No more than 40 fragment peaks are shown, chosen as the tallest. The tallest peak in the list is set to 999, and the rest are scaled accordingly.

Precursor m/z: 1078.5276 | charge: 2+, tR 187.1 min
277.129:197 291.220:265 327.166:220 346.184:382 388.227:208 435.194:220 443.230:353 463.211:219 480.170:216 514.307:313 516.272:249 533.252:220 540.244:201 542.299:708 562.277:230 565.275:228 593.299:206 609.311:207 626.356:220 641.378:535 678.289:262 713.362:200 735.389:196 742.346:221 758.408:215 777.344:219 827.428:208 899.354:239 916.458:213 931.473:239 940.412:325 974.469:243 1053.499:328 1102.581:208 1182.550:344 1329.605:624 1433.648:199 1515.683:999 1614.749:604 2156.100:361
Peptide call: (itraq4)-SNPVVWFEIYVQDMER - almost certain
PTMs: an iTRAQ 4-plex tag on the N-terminus | Elemental formula: C96[13C]3H146N23[15N]O28S | Calculated mass: 2155.0530 Da | Matched intensity: 52% | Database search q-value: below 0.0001 | Source protein: VOC family protein (DN052_00250, A0A2W1K4H6) | Protein positions: 5-20 | Measured neutral mass: 2155.041 Da | Order not shown by the fragments: S1-N2, Q12-D13, M14-R16
Fragment annotation:
435.194 → y3
678.289 → y5
777.344 → y6
940.412 → y7
1053.499 → y8
1182.550 → y9
1329.605 → y10
1515.683 → y11
1614.749 → y12
346.184 → b2
443.230 → b3
542.299 → b4
641.378 → b5
514.307 → a4

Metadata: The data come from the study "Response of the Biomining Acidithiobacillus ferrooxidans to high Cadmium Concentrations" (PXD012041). The biological material was derived from Acidithiobacillus ferrooxidans ATCC 53993. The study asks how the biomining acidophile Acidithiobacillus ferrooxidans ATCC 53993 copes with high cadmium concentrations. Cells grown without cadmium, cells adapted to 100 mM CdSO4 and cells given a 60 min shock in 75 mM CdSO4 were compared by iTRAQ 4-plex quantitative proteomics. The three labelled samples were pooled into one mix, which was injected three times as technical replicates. Experimental condition: strain: ATCC 53993; material: cells; itraq mix: control (114), adapted to 100 mM CdSO4 (115), 60 min shock in 75 mM CdSO4 (116). Peptides were generated by digestion with trypsin. Recorded on TripleTOF 5600.